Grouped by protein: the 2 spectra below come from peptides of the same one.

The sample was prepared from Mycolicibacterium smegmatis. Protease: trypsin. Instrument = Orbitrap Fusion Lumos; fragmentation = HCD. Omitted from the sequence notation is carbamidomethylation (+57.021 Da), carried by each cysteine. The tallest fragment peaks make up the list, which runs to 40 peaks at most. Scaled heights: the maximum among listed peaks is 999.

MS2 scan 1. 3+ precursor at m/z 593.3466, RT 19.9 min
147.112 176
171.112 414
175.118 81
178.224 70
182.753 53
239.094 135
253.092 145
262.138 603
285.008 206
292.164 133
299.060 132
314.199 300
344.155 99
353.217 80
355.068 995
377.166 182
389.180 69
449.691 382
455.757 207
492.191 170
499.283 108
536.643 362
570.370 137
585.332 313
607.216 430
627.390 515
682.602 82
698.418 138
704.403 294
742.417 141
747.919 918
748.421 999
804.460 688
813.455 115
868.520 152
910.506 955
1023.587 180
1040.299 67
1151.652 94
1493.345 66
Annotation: 175.118 -> y1+ | 570.370 -> y5+ | 627.390 -> y6+ | 314.199 -> y6++ | 742.417 -> y7+ | 813.455 -> y8+ | 910.506 -> y9+ | 455.757 -> y9++ | 1023.587 -> y10+ | 704.403 -> y14++ | 747.919 -> y15++ | 804.460 -> y16++ | 536.643 -> y16+++ | 171.112 -> b2+ | 499.283 -> b6+ | 868.520 -> b9+ | 353.217 -> b4-H2O+ | 344.155 -> internal SGAQ | 748.421 -> y15++ iso1
Leading candidate: AVISGAQKLPADGPAVKR
Confidence: very high, 99%

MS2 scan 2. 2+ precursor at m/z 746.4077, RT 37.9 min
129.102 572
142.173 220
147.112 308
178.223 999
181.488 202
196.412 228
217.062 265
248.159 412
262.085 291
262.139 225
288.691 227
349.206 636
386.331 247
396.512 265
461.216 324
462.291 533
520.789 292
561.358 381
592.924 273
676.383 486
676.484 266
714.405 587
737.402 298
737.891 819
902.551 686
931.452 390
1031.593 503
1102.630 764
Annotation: 147.112 -> y1+ | 248.159 -> y2+ | 349.206 -> y3+ | 462.291 -> y4+ | 561.358 -> y5+ | 676.383 -> y6+ | 902.551 -> y8+ | 1031.593 -> y9+ | 1102.630 -> y10+ | 262.085 -> b2+ | 461.216 -> b4+ | 931.452 -> b8+ | 129.102 -> y1-H2O+ | 714.405 -> parent-CH4SO++ | 737.402 -> parent-H2O++ | 737.891 -> parent-NH3++
Leading candidate: M(+15.99)NKAELIDVLTTK
Confidence: very high, 99%

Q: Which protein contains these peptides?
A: DNA-binding protein HupB (hup, Q9ZHC5).

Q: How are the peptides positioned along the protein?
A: MNKAELIDVLTTK (1-13), AVISGAQKLPADGPAVKR (87-104).

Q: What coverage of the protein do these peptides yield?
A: covered=31; length=208 residues; coverage=15%